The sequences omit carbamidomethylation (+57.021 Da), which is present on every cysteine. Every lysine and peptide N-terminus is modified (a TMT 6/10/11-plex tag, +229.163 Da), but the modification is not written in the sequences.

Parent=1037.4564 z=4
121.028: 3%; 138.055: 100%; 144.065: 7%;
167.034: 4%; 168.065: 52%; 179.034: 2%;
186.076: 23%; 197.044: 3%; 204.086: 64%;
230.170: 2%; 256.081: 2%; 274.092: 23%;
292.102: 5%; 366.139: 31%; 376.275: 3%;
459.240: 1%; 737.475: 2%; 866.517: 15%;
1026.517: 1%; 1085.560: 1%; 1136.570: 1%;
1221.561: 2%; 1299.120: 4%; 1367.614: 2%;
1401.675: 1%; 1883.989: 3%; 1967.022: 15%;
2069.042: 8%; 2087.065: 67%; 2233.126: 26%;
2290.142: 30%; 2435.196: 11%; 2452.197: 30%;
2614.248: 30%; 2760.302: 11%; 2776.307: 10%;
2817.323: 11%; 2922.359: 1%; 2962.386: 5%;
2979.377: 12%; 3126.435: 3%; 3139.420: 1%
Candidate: NDRN(HexNAc5Hex5Fuc1NeuAc1)SSDETFLK (confidence 0.90)
PTMs: an N-glycan of composition HexNAc5Hex5Fuc1NeuAc1 on N4
Chemical formula: C161[13C]8H274N26[15N]2O90
Theoretical neutral mass: 4145.7934 Da
Bond coverage: 4 of 11
Precursor neutral mass: 4145.796 Da
Ion assignments:
138.055  HexNAc fragment oxonium
144.065  HexNAc fragment oxonium
168.065  HexNAc-2H2O oxonium
186.076  HexNAc-H2O oxonium
204.086  HexNAc oxonium
230.170  intact tag
274.092  NeuAc-H2O oxonium
292.102  NeuAc oxonium
366.139  HexHexNAc oxonium
376.275  y1
459.240  b2
737.475  y4
866.517  y5
1883.989  Y0
2087.065  Y1
2233.126  Y1+Fuc
2290.142  Y2
2452.197  Y3
2614.248  Y4
2776.307  Y5

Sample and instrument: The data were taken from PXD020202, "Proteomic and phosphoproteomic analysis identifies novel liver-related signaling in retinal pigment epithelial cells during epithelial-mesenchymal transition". The sample was sourced from Homo sapiens. Sample details: strain: hiPSC-derived retinal pigment epithelium (from IMR-90 fibroblast iPSCs); material: cells. The protease here was trypsin. Acquisition was done on Q Exactive. The software merged each recognised isotope cluster into one peak at charge 1.